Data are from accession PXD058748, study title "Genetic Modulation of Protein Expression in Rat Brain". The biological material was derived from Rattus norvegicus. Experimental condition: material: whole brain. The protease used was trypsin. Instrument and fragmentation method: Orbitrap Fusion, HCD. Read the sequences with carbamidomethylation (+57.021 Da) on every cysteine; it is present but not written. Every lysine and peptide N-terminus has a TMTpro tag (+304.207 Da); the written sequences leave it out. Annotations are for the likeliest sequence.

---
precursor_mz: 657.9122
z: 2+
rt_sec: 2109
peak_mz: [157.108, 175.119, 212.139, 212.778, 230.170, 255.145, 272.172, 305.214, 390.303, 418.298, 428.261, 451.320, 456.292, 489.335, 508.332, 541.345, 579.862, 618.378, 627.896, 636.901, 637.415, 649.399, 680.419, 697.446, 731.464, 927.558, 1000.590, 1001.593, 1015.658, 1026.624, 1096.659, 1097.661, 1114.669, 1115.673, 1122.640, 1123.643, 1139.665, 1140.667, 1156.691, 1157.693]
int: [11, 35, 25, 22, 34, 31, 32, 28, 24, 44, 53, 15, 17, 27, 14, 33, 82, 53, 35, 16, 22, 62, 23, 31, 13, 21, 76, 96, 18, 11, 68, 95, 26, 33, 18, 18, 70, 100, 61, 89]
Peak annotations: 175.119 [y1 +R], 272.172 [y2 +P], 428.261 [y4 +GV], 697.446 [y6 +LR], 418.298 [b1 +L], 489.335 [b2 +A], 618.378 [b3 +E], 731.464 [b4 +L], 157.108 [y1-H2O], 255.145 [y2-NH3], 680.419 [y6-NH3], 927.558 [b6-NH3], 1026.624 [b7-NH3], 390.303 [a1], 649.399 [prec-NH3 2+], 305.214 [whole tag]
Top hit: LAELRGVPR
Reliability: 99%
Mods: only the fixed ones
Calculated mass: 1313.8104 Da
Mass error: -0.4 ppm
Intensity explained: 32%
Source protein: Dihydropyrimidinase-related protein 2 (Dpysl2, P47942)